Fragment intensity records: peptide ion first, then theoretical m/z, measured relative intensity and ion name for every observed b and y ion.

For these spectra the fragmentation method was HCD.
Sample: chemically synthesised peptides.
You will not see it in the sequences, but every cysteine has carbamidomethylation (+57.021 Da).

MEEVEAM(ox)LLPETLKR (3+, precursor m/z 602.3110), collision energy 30
175.119 9 [y1]
261.090 22 [b2]
303.214 1 [y2]
372.224 20 [y6++]
390.133 10 [b3]
416.298 1 [y3]
428.766 3 [y7++]
489.201 1 [b4]
517.346 5 [y4]
558.826 5 [y9++]
594.344 8 [y10++]
646.388 3 [y5]
658.866 12 [y11++]
689.281 7 [b6]
708.400 15 [y12++]
743.441 100 [y6]
772.921 21 [y13++]
836.316 11 [b7]
837.443 11 [y14++]
856.525 15 [y7]
949.401 7 [b8]
969.609 10 [y8]
1116.645 3 [y9]
1187.682 1 [y10]
1316.724 1 [y11]

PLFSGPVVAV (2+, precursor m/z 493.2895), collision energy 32
118.086 52 [y1]
189.123 63 [y2]
211.144 15 [b2]
358.213 10 [b3]
445.245 8 [b4]
502.266 42 [b5]
599.319 10 [b6]
698.387 100 [b7]
797.456 27 [b8]

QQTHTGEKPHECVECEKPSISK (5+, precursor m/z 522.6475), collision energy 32
147.113 35 [y1]
234.145 46 [y2]
257.124 5 [b2]
266.160 28 [y5++]
330.208 6 [y6++]
347.229 5 [y3]
434.261 11 [y4]
474.745 21 [y8++]
531.314 100 [y5]
539.266 18 [y9++]
567.264 18 [y14+++]
588.800 13 [y10++]
659.409 7 [y6]
668.815 13 [y11++]
671.984 26 [y17+++]
705.666 43 [y18+++]
733.337 14 [y12++]
751.353 21 [y19+++]
850.393 14 [y14++]

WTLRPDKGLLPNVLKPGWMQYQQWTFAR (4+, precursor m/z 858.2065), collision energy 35
175.119 55 [y1]
246.156 20 [y2]
288.134 20 [b2]
393.224 29 [y3]
394.233 8 [b10+++]
477.761 21 [b8++]
494.272 69 [y4]
534.303 30 [b9++]
535.315 10 [b14+++]
557.319 34 [b4]
590.846 30 [b10++]
639.372 11 [b11++]
680.349 91 [y16+++]
680.352 91 [y5]
745.928 12 [b13++]
769.399 51 [b6]
802.470 10 [b14++]
808.410 100 [y6]
849.896 31 [y13++]
897.494 22 [b7]
913.943 18 [y14++]
936.469 83 [y7]
954.516 20 [b8]
970.485 16 [y15++]
1067.600 48 [b9]
1077.041 12 [y17++]
1099.532 74 [y8]
1125.568 49 [y18++]
1180.684 77 [b10]
1227.591 35 [y9]
1358.631 21 [y10]
1698.785 67 [y13]